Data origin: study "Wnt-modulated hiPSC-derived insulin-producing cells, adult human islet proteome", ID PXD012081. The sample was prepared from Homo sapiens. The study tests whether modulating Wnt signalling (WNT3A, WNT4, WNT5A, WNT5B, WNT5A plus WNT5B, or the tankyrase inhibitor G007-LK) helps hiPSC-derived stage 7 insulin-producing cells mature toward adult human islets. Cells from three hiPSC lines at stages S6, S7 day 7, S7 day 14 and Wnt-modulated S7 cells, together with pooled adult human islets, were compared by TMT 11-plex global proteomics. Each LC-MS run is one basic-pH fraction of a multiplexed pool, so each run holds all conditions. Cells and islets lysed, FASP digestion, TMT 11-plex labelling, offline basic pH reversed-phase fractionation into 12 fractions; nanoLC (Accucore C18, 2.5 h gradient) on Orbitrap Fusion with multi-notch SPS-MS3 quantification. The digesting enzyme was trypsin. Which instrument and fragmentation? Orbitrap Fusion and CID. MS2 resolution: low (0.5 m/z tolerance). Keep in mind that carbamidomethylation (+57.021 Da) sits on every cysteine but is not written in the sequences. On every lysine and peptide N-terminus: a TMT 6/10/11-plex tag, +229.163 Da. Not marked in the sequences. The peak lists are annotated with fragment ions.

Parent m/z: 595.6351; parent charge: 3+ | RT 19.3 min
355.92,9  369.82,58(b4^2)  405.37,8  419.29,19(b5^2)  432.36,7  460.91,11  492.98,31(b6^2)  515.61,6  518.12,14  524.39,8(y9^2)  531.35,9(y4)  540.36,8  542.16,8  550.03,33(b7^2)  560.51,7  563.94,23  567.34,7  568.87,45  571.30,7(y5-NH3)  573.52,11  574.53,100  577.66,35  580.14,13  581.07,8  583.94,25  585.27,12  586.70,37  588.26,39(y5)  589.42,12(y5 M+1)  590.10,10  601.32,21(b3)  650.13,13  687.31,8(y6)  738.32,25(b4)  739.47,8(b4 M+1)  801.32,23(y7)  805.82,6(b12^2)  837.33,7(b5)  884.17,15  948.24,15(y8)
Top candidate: EIEHVM[Oxidation]NVGNQNR [near certain]
PTMs: oxidation on M6
Calculated mass: 1783.8838 Da
Error: -0.2 ppm
Backbone bonds with an ion: 8 of 12
Taxon: Homo sapiens
Neutral mass: 1783.883 Da